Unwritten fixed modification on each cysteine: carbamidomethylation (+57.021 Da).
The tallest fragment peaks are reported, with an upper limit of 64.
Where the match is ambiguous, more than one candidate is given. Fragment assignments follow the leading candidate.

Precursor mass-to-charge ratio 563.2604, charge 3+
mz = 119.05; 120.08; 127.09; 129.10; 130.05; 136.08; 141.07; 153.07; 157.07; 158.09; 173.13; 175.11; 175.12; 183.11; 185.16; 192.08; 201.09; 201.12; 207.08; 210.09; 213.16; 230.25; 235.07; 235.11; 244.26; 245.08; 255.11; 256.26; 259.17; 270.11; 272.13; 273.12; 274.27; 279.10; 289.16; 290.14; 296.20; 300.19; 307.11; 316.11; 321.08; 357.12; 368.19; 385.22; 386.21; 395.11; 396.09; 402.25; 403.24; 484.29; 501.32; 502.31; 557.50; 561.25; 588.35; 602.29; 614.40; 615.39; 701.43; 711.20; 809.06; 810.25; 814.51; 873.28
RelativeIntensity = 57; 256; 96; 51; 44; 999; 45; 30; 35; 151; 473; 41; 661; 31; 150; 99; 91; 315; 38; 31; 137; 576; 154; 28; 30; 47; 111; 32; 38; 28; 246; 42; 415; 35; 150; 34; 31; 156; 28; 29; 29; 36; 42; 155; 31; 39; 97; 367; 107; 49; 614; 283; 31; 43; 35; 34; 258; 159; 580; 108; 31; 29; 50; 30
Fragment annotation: no assignments
Possible sequences: no confident match
Observed mass: 1686.759 Da

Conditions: Sampled organism(s): Vicugna pacos. The study asks how follicular fluid and oviductal fluid from the peri-ovulatory female tract shape alpaca sperm capacitation. Pooled sperm were incubated in Fert-TALP alone or with 20% follicular or oviductal fluid, and sperm function and proteomes were compared. The fluids themselves were also profiled. The runs here are duplicate injections of pooled follicular fluid. The sample: material: follicular fluid; time: preovulatory (7-9 mm follicles). Proteins were cut into peptides with trypsin. The mass spectrometer used was Q Exactive, with HCD as the fragmentation method.